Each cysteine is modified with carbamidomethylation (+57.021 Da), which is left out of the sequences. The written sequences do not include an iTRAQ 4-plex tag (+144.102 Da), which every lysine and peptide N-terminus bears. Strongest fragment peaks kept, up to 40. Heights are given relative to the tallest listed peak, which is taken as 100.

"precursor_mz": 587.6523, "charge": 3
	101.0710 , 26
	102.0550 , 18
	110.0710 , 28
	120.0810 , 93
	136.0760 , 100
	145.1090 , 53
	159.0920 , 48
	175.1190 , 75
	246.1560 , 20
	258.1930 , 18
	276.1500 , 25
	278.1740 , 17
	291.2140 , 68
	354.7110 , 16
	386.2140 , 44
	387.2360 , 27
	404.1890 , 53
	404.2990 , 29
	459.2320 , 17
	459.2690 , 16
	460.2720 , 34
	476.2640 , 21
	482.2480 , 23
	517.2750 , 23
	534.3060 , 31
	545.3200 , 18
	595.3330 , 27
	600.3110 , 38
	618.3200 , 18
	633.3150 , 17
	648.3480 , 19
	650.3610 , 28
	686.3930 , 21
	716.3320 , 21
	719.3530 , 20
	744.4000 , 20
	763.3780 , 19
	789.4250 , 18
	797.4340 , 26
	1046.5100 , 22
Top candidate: ELFQNQLQDVNLR
Confidence: leaning
Precursor neutral mass: 1759.935 Da
Marked peaks: 175.12 = y1, 744.40 = y6, 387.24 = b2, 534.31 = b3, 246.16 = a1, 101.07 = imm(Q), 102.06 = imm(E), 120.08 = imm(F), 145.11 = whole tag

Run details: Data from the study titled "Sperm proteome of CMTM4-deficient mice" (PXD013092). The sample under study is from Mus musculus. Sample details: material: sperm; itraq mix: Cmtm4 knockout and wild type. Proteolysis: trypsin. The peptides were measured on Q Exactive.